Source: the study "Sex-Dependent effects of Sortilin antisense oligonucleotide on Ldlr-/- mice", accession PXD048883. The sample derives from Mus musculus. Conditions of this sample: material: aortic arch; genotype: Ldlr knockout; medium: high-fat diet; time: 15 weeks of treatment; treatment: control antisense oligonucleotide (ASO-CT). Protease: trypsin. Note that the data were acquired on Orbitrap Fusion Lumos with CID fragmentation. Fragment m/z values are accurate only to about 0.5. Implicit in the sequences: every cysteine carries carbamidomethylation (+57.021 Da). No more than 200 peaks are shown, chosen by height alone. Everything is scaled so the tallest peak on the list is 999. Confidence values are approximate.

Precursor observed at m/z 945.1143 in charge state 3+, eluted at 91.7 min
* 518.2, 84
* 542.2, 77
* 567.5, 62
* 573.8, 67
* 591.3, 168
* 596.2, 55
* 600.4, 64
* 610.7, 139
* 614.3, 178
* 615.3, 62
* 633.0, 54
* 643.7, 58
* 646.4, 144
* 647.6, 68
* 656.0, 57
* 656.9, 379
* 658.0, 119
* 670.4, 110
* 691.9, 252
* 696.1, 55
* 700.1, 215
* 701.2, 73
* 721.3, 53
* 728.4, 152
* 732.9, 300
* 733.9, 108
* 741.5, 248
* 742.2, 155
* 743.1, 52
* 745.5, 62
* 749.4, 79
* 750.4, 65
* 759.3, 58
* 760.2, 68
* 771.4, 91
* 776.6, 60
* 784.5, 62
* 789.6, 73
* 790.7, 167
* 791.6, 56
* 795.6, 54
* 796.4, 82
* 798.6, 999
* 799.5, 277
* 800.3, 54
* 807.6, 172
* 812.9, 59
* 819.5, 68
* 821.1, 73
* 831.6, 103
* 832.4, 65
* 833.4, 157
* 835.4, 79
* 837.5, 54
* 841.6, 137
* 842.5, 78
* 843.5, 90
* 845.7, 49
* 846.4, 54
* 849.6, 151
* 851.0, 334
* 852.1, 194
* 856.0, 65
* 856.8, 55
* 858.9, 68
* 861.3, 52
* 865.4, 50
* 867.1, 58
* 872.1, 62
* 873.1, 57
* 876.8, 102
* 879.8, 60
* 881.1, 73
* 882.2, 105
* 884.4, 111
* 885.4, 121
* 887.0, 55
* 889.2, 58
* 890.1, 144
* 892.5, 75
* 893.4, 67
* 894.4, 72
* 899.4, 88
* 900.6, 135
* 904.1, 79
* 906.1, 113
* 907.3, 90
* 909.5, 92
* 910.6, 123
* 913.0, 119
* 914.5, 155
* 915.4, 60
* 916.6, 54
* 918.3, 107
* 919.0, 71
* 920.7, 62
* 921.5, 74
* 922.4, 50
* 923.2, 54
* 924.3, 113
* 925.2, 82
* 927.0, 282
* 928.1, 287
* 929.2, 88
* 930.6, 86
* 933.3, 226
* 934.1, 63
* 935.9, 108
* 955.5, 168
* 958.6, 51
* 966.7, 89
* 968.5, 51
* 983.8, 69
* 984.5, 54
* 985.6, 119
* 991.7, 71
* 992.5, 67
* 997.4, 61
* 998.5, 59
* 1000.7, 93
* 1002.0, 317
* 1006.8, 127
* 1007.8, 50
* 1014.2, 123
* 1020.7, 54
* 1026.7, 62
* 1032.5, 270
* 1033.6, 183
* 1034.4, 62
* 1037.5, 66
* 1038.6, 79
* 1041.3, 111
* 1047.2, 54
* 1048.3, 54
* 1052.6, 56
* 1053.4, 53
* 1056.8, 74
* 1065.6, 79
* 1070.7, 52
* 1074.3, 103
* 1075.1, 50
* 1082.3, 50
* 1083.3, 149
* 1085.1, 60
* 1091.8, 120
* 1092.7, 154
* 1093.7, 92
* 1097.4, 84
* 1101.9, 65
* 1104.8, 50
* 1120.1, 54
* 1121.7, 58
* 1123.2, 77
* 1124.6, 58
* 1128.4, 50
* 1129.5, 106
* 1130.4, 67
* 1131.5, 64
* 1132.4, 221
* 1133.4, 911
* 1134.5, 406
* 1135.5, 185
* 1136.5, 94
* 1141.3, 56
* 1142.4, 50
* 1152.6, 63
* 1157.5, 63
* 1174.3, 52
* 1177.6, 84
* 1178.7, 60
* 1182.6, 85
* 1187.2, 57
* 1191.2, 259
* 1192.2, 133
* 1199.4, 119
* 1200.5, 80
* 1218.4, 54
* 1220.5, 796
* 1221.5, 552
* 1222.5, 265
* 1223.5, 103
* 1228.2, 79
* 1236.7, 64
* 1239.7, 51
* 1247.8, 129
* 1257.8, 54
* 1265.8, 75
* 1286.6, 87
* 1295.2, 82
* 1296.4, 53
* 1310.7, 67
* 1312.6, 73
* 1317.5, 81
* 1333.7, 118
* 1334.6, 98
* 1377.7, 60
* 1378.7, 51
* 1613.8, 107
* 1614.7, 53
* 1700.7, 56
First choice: QVSEDPDIDSLLSTLSPEEMEELEK
Match confidence: highly likely, 90%
Alternative assignments: none found
Modifications: none
Calculated monoisotopic mass: 2832.3110 Da
Backbone bonds with an ion: 9 of 24
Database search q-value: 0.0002
Source protein: Leiomodin-1 (Lmod1, Q8BVA4)
Location: 10-34
Protein's organism: Mus musculus
Residues the ladder does not order: Q1-D7, S10-L12, S13-T14, E18-E21, E22-K25
Fragment ions:
518.2  y4
656.9  b12^2+
771.4  b7
798.6  b15-H2O^2+
807.6  b15^2+
851.0  b16^2+
884.4  b8
899.4  b17^2+
918.3  y16^2+
1133.4  y9
1134.5  y9 isotope
1220.5  y10
1221.5  y10 isotope
1312.6  b12
1333.7  y11
1334.6  y11 isotope
1613.8  b15
1614.7  b15 isotope
1700.7  b16